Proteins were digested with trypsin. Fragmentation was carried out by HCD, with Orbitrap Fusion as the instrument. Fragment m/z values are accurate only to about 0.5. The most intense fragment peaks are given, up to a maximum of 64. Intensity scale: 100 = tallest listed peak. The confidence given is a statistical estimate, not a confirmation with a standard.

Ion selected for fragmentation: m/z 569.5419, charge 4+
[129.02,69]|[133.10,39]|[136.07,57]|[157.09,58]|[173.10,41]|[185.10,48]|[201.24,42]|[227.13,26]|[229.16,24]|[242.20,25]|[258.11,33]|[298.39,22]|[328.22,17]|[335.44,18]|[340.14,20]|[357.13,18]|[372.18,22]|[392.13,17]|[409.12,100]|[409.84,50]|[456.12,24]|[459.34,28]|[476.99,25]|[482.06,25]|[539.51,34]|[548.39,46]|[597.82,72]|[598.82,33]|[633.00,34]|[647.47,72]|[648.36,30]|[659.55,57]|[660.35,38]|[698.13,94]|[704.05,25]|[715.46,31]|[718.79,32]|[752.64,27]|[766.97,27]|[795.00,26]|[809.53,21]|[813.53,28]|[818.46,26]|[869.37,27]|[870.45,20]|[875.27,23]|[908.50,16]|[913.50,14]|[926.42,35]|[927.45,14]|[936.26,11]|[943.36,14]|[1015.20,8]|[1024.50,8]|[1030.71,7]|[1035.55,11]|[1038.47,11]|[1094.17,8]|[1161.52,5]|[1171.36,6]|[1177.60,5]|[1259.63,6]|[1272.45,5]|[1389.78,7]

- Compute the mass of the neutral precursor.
  With 1.00728 as the proton mass, (m/z − 1.00728) × 4 = 2274.138 Da.

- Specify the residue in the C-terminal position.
  Arginine, symbol R.

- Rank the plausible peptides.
  SPDQRGDLIVDFDIRFPER
Chance of being right: 99%

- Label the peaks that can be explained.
  201.24  y3++
548.39  y4+
597.82  y9++
647.47  y10++
704.05  y11++
659.55  y16+++
698.13  y17+++
185.10  b2+
869.37  b8+
1177.60  y9-NH3+
1389.78  y11-NH3+
157.09  a2+ or y1-H2O+
870.45  b8+ M+1

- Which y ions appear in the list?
  y3, y4, y9, y10, y11, y16 and y17.

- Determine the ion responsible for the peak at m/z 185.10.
  The signal at m/z 185.10 is annotated b2+: the first 2 residues (SP), charge 1+.

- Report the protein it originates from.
  J domain-containing protein (XELAEV_18018953mg, A0A974DFX5), residues 314 to 332.